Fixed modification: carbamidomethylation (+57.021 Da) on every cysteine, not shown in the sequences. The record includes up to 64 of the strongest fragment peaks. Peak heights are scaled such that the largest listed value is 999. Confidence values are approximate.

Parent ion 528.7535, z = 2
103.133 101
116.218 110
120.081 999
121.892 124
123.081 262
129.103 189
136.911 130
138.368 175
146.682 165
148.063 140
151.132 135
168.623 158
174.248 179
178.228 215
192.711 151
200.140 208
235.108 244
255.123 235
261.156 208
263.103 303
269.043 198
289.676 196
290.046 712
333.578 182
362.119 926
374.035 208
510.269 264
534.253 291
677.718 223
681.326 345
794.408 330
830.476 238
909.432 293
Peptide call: FDLFDASNK, probability 99%
Mods: none
Elemental formula: C48H69N11O16
Taxon: Plasmodium berghei
Order not shown by the fragments: D5-S7, N8-K9
Fragment matches: 120.081 -> Imm-F, 129.103 -> y1-H2O, 235.108 -> a2, 261.156 -> y2, 263.103 -> b2, 534.253 -> y5, 681.326 -> y6, 794.408 -> y7, 909.432 -> y8

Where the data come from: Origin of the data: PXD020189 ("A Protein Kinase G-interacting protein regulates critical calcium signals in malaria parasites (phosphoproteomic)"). organism=Plasmodium berghei ANKA. Proteins separated by SDS-PAGE, 180-220 kDa band excised, in-gel trypsin digestion, TiO2 then Fe-NTA phosphopeptide enrichment; nanoLC C18 90 min gradient, Orbitrap Fusion Lumos DDA with HCD. Sample details: strain: ANKA. Protease: trypsin. The spectra were recorded on Orbitrap Fusion Lumos.